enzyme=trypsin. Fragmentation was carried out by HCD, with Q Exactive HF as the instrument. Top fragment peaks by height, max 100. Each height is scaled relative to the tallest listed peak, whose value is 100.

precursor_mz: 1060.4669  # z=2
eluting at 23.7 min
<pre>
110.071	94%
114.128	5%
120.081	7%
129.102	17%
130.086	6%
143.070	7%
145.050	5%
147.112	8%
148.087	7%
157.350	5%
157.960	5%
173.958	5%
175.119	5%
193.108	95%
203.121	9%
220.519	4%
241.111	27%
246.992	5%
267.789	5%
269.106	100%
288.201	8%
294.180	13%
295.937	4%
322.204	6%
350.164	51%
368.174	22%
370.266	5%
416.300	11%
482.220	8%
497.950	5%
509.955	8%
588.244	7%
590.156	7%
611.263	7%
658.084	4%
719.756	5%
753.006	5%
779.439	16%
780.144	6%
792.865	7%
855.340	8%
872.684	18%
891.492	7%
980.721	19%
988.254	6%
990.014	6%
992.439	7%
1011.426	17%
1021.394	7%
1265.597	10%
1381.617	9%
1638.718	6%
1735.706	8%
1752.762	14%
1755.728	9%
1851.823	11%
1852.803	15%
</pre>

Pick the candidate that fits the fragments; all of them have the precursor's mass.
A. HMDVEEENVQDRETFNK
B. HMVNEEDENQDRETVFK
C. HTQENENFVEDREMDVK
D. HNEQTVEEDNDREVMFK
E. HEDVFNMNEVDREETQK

The answer is B. For the b and y ions, the match counts are 3 for A, 10 for B, 2 for C, 2 for D and 1 for E.

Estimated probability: 99%
Labelled peaks: 147.112 is y1, 294.180 is y2, 779.439 is y6, 1638.718 is y13, 1752.762 is y14, 1851.823 is y15, 269.106 is b2, 368.174 is b3, 482.220 is b4, 611.263 is b5, 129.102 is y1-H2O, 130.086 is y1-NH3, 350.164 is b3-H2O, 241.111 is a2, 110.071 is immonium H, 120.081 is immonium F